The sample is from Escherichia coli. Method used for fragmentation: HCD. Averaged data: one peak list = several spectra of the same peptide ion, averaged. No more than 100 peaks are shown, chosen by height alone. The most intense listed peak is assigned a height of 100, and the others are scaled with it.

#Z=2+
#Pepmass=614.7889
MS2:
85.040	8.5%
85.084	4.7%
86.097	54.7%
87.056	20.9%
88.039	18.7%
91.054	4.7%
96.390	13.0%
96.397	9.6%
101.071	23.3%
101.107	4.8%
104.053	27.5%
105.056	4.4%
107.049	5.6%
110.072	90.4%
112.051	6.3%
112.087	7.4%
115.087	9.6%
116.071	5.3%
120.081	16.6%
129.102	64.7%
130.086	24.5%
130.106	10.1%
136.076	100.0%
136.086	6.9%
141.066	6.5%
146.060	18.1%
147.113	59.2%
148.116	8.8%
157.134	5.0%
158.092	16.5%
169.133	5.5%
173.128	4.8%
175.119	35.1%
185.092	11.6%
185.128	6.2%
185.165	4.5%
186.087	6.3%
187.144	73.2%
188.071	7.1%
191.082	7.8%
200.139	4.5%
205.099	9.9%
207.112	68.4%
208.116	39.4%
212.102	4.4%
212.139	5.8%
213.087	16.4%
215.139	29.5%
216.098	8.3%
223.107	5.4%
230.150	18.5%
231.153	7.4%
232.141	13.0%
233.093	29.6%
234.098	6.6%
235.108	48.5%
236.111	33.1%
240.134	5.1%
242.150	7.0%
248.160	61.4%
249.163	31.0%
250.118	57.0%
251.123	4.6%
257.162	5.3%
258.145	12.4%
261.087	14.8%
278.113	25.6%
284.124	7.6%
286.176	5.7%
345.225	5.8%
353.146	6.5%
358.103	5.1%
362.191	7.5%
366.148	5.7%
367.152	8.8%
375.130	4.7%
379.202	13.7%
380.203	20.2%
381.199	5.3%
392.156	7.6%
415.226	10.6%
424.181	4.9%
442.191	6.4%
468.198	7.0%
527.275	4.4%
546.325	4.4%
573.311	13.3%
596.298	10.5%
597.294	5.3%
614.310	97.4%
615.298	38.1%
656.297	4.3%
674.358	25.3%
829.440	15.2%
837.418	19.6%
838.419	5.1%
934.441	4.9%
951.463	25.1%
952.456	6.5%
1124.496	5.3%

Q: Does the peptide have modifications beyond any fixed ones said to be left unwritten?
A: Modifications to report: none.

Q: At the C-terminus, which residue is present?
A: Arginine [R].

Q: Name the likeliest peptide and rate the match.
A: NYNYTNNLGR
Certainty: 99%

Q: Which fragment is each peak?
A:
y1 175.12
y2 232.14
y3 345.23
y5 573.31
y6 674.36
y7 837.42
y8 951.46
b2 278.11
b3 392.16
y1-NH3 158.09
y8-NH3 934.44
b2-NH3 261.09
b3-NH3 375.13
a1 87.06
a2 250.12
imm(L/I) 86.10
imm(R-NH3) 112.09
imm(Y) 136.08
a2 isotope 251.12
y7 isotope 838.42
y8 isotope 952.46

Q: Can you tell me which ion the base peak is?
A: The signal at m/z 136.076 is annotated imm(Y): the immonium ion of tyrosine.